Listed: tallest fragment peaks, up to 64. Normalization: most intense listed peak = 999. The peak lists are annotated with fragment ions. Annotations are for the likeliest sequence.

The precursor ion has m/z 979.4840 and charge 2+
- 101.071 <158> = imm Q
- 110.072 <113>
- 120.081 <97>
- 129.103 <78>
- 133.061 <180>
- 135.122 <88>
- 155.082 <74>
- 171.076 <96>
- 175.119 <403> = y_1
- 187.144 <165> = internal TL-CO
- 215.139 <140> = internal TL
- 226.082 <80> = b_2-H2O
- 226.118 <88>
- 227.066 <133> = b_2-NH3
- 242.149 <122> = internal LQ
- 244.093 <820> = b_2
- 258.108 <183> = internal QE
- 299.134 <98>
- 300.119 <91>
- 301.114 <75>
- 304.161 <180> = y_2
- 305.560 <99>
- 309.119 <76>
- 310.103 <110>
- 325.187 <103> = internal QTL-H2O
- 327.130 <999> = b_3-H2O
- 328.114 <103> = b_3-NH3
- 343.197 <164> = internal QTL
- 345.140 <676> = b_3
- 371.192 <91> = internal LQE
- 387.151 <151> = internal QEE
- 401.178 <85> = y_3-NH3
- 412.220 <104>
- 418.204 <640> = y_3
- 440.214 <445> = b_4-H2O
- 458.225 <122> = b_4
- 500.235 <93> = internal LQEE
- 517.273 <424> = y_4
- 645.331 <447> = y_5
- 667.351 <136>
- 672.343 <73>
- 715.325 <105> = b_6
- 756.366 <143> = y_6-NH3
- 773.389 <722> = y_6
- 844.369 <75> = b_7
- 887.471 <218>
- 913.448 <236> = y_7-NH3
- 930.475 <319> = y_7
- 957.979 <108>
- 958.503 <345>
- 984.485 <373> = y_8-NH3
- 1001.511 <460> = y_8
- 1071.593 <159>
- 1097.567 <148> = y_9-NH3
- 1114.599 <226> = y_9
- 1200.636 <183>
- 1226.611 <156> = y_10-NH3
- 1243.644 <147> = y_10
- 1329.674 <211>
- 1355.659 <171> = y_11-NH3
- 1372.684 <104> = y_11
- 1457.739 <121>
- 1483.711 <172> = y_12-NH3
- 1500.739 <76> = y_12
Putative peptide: DQTLQEELAR[Deamidated]QQVNER (0.90)
Chemical formula: C79H132N26O32
Share of listed intensity explained: 78%
Bonds covered: 14 of 15
Measured neutral mass: 1956.953 Da

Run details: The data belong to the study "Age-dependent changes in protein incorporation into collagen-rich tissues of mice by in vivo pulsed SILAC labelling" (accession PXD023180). Species of origin: Mus musculus. Experimental condition: treatment: pulsed SILAC heavy lysine diet. Protease used: trypsin. Method used for fragmentation: HCD.